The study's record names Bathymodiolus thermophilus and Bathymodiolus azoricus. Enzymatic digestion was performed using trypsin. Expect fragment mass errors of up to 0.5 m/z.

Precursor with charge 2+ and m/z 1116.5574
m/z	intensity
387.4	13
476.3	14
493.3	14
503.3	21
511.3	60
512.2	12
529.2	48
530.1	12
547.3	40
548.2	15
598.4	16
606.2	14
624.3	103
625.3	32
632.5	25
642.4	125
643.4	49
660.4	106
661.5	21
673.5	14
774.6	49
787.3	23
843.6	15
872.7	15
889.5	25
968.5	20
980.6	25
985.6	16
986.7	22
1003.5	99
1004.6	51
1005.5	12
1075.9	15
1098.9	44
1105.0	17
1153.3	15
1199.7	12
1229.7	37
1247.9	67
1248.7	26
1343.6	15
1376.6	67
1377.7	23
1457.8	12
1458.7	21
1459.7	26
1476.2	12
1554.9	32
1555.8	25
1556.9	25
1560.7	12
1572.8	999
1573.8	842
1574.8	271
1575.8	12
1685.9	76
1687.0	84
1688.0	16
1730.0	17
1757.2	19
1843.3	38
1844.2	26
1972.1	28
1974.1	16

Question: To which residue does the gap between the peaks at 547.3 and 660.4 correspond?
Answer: A difference of 113.1 is observed; it matches leucine or isoleucine (L/I), residue mass 113.1.

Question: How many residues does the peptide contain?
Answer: 22 residues.

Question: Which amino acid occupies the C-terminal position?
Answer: Lysine, symbol K.

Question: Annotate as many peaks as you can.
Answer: 503.3 y5 | 529.2 b6-H2O | 530.1 b6-H2O isotope | 547.3 b6 | 548.2 b6 isotope | 624.3 y12++ | 632.5 a7 | 642.4 b7-H2O | 643.4 b7-H2O isotope | 660.4 b7 | 661.5 b7 isotope | 673.5 y7 | 774.6 y8 | 787.3 y15++ | 889.5 y9 | 1003.5 y10 | 1004.6 y10 isotope | 1247.9 y12 | 1248.7 y12 isotope | 1376.6 y13 | 1377.7 y13 isotope | 1554.9 y15-H2O | 1572.8 y15 | 1573.8 y15 isotope | 1685.9 y16 | 1687.0 y16 isotope | 1730.0 b17 | 1972.1 b19

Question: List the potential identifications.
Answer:
  SGETTAIPVEMLNDTGIIEGGK (prob. 0.99)

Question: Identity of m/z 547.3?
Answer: You are looking at b6 at m/z 547.3, which corresponds to the first 6 residues (SGETTA), charge 1+.

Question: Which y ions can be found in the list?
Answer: y5, y7, y8, y9, y10, y12, y13, y15 and y16.

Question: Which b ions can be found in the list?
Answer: b6, b7, b17 and b19.

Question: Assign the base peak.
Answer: Ion: y15. m/z: 1572.8. Corresponds to the last 15 residues (PVEMLNDTGIIEGGK), charge 1+.